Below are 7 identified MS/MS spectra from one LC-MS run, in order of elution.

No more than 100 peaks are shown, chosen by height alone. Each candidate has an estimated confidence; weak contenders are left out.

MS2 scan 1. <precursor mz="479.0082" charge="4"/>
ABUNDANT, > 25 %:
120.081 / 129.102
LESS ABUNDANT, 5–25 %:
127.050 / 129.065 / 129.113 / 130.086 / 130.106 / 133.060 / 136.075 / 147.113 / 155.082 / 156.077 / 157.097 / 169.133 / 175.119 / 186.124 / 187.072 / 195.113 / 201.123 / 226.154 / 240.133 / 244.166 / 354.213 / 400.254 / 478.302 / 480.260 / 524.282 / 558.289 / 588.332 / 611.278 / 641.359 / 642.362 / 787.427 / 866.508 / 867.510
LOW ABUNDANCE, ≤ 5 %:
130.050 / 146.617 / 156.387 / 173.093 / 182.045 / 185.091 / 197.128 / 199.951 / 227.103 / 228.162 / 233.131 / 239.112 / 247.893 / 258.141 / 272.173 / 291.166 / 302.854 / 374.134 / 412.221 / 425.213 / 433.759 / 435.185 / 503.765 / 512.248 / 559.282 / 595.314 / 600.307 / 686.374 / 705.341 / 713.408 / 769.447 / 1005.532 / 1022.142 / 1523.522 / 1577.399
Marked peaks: y1+ at 147.113, y4+ at 400.254, y7+ at 641.359, y8+ at 769.447, y9+ at 866.508, y9++ at 433.759, y13++ at 686.374, b2+ at 129.065, y1-H2O+ at 129.102, y1-NH3+ at 130.086, b6-H2O+ at 524.282, QPK internal at 354.213, GEFT internal at 435.185, imm F at 120.081, y7+ 13C at 642.362, y9+ 13C at 867.510
Peptide: AGVEKGEFTQPKGPSGPVK - probable
Precursor error: -0.9 ppm
Intensity explained: 46%

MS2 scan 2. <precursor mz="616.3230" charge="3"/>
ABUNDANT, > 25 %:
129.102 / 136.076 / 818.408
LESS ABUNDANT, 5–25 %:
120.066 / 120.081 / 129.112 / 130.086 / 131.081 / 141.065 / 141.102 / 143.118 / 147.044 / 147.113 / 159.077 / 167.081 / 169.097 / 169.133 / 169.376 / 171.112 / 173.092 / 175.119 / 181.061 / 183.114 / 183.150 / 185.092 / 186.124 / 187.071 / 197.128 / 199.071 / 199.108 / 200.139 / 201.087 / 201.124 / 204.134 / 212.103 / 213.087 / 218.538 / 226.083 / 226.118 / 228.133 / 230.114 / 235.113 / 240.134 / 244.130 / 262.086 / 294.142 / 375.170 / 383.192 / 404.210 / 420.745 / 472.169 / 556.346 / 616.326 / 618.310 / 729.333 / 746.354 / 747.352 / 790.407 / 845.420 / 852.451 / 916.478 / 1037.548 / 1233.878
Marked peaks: y1+ at 147.113, y2+ at 204.134, y4+ at 404.210, y6+ at 618.310, y7+ at 746.354, y8+ at 845.420, y9+ at 916.478, b2+ at 186.124, b8+ at 747.352, b9+ at 818.408, y1-H2O+ at 129.102, y1-NH3+ at 130.086, y7-NH3+ at 729.333, b2-NH3+ at 169.097, a9+ at 790.407, precursor+++ at 616.326, GTA-H2O internal at 212.103, GTA internal at 230.114
Peptide: KGTASTSNALAVQVDAEGK - confident
Precursor error: +2.1 ppm
Intensity explained: 38%

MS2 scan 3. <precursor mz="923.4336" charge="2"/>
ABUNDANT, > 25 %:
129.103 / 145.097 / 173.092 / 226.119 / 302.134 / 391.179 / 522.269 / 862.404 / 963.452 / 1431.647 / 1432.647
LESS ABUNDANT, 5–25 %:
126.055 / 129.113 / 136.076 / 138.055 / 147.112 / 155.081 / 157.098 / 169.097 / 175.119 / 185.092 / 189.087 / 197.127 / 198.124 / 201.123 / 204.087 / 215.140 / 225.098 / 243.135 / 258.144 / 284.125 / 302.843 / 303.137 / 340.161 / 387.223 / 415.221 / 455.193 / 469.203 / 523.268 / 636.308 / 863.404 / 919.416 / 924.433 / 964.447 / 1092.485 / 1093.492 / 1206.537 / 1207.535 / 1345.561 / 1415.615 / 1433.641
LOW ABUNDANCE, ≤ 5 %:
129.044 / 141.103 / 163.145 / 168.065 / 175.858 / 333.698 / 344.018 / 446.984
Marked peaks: y1+ at 175.119, y4+ at 522.269, y5+ at 636.308, y7+ at 862.404, y8+ at 963.452, y9+ at 1092.485, y10+ at 1206.537, y12+ at 1431.647, b2+ at 173.092, b3+ at 302.134, b4+ at 415.221, b2-H2O+ at 155.081, b3-H2O+ at 284.125, a2+ at 145.097, a4+ at 387.223, PQ-CO internal at 198.124, EI-CO internal at 215.140, PQ internal at 226.119, EI internal at 243.135, PQN internal at 340.161, PQNE internal at 469.203, imm R at 129.113, imm Y at 136.076, b3+ 13C at 303.137, y4+ 13C at 523.268, y7+ 13C at 863.404, y9+ 13C at 1093.492, y10+ 13C at 1207.535, y12+ 13C at 1432.647, y12+ 13C2 at 1433.641
Peptide: TAEIPQNETPENPYSR - confident
Precursor error: -0.8 ppm
Intensity explained: 74%

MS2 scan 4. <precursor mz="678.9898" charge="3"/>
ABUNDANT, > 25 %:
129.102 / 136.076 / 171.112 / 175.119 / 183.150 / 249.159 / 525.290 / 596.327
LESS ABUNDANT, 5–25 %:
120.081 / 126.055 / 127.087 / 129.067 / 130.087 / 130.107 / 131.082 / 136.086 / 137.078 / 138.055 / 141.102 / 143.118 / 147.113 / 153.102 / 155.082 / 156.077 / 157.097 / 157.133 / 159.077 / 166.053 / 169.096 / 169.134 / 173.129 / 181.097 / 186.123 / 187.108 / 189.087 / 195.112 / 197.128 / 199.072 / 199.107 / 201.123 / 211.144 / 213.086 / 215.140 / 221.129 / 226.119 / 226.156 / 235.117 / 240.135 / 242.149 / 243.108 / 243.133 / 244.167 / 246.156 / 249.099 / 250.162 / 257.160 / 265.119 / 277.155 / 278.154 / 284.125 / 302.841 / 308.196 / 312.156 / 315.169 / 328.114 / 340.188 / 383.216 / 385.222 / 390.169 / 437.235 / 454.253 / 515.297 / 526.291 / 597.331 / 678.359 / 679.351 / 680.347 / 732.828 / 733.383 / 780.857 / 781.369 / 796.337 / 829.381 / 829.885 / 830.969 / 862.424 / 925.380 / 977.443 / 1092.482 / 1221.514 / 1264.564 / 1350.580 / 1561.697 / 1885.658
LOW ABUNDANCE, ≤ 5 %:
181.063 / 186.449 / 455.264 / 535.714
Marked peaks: y1+ at 175.119, y2+ at 246.156, y3+ at 383.216, y4+ at 454.253, y5+ at 525.290, y6+ at 596.327, y7+ at 733.383, y8+ at 862.424, y10+ at 1092.482, y11+ at 1221.514, y12+ at 1350.580, y14++ at 780.857, y15++ at 829.381, b2+ at 277.155, a2+ at 249.159, PPI internal at 308.196, PIE internal at 340.188, imm Y at 136.076, imm Y 13C at 137.078, a2+ 13C at 250.162, y5+ 13C at 526.291, y6+ 13C at 597.331, y15++ 13C at 829.885
Peptide: IYTPPIEEDDEHAAAHAR - confident
Precursor error: +1.6 ppm
Intensity explained: 36%

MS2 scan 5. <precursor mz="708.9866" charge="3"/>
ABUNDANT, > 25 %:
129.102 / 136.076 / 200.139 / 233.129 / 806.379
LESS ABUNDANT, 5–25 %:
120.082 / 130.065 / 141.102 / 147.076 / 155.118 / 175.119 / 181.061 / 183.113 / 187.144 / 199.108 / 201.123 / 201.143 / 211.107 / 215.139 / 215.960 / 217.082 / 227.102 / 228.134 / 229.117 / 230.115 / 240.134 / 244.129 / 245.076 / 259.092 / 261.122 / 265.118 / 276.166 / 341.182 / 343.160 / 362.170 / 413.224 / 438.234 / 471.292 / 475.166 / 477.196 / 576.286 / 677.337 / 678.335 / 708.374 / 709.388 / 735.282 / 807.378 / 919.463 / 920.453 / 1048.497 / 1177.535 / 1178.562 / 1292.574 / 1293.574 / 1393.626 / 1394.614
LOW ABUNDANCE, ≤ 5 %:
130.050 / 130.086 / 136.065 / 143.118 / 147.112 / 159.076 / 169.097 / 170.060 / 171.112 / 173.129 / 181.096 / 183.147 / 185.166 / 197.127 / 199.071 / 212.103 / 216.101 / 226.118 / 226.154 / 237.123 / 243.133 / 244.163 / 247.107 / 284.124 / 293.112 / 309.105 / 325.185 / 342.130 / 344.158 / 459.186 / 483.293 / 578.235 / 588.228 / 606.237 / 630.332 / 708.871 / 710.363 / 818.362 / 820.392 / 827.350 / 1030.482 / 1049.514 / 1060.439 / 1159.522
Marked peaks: y1+ at 175.119, y2+ at 276.166, y3+ at 413.224, y4+ at 576.286, y5+ at 677.337, y6+ at 806.379, y7+ at 919.463, y8+ at 1048.497, y9+ at 1177.535, y10+ at 1292.574, y11+ at 1393.626, b2+ at 228.134, b3+ at 343.160, y8-H2O+ at 1030.482, y9-H2O+ at 1159.522, y13-H2O++ at 818.362, b2-NH3+ at 211.107, a2+ at 200.139, DEP internal at 342.130, PYT-H2O internal at 344.158, PYT internal at 362.170, TDEE internal at 475.166, PYTD internal at 477.196, PYTDE internal at 606.237, PYTDEE internal at 735.282, imm Y at 136.076, a2+ 13C at 201.143, y5+ 13C at 678.335, y6+ 13C at 807.378, y10+ 13C at 1293.574
Peptide: NIDEPYTDEEIETYHTR - confident
Precursor error: +4.5 ppm
Intensity explained: 45%

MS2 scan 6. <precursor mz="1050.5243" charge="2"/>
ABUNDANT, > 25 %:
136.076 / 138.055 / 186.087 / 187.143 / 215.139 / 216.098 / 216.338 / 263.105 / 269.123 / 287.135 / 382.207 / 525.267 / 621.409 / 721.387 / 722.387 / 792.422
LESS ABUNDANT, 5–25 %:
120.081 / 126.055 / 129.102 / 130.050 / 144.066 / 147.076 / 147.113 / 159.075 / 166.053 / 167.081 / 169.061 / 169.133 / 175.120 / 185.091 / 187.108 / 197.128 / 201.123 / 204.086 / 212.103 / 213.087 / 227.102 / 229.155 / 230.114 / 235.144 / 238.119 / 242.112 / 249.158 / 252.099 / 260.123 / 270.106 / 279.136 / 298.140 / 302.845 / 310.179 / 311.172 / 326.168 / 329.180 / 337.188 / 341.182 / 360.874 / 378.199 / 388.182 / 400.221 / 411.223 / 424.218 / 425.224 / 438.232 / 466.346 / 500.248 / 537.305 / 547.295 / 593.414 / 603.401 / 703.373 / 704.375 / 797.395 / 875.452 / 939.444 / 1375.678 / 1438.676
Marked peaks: y1+ at 147.113, y2+ at 310.179, y3+ at 411.223, y5+ at 525.267, y7+ at 721.387, y8+ at 792.422, y9+ at 939.444, y15+ at 1438.676, b2+ at 186.087, b3+ at 287.135, b4+ at 400.221, y1-H2O+ at 129.102, y7-H2O+ at 703.373, b2-NH3+ at 169.061, b3-H2O+ at 269.123, b3-NH3+ at 270.106, b4-H2O+ at 382.207, GGT internal at 216.098, PVGG internal at 311.172, TLY internal at 378.199, imm Y at 136.076, y7-H2O+ 13C at 704.375, y7+ 13C at 722.387
Peptide: GQTLYVGTNGGLM(ox)APVGGTYK - confident
Precursor error: -0.8 ppm
Intensity explained: 44%

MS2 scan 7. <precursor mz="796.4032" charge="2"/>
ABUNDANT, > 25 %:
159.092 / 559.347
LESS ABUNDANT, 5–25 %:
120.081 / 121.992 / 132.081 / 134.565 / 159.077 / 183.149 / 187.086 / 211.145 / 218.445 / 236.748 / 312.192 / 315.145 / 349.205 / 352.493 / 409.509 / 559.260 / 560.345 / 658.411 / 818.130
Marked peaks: y3+ at 349.205, y5+ at 559.347, y6+ at 658.411, b3+ at 315.145, PI-CO internal at 183.149, PI internal at 211.145, PIT internal at 312.192, imm F at 120.081, imm W at 159.092, y5+ 13C at 560.345
Peptide: AGWFDDEIVPITTK - probable
Precursor error: -0.7 ppm
Intensity explained: 68%

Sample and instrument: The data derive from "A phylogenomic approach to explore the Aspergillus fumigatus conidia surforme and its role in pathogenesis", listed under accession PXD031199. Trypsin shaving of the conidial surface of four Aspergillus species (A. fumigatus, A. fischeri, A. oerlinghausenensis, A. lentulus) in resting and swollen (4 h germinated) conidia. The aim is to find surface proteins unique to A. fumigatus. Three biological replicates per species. Conditions of this sample: material: conidial surface peptides (trypsin shaving); medium: potato dextrose agar. Enzyme used for proteolysis: trypsin. Data were collected on Q Exactive HF.